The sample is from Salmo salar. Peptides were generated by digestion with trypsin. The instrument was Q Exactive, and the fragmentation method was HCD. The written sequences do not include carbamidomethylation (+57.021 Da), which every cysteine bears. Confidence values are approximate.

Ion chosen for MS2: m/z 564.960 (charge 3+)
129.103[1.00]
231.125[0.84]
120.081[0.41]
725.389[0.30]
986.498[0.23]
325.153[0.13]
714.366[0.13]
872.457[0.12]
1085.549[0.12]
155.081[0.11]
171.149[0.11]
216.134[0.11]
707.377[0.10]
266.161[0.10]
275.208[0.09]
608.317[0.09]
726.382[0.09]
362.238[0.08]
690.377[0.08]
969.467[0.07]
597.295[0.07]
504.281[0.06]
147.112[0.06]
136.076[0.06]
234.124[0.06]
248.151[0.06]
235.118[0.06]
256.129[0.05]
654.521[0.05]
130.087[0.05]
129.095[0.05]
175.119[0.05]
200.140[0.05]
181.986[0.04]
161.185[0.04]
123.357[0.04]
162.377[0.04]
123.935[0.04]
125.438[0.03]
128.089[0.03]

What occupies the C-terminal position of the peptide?
K, that is, lysine.

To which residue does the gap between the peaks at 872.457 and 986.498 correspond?
That is a gap of 114.041, so it matches asparagine (N) (residue mass 114.043).

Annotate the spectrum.
imm(F) (120.081) | y1-18 (129.103) | y1-17 (130.087) | y1 (147.112) | b2-18 (248.151) | internal PGT (256.129) | b2 (266.161) | y2 (275.208) | y3 (362.238) | b6 (608.317) | b7 (707.377) | y13(2+) (714.366) | y6 (725.389) | y7 (872.457) | y8-17 (969.467) | y8 (986.498) | y9 (1085.549)

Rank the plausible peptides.
KHPGTSVNFSEFSKK, 99%

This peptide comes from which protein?
High mobility group protein B2 (LOC106602389, A0A1S3REB9), residues 54 to 68; it is shared, with other genes numbering 1.

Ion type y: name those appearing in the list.
y1, y2, y3, y6, y7, y8, y9 and y13.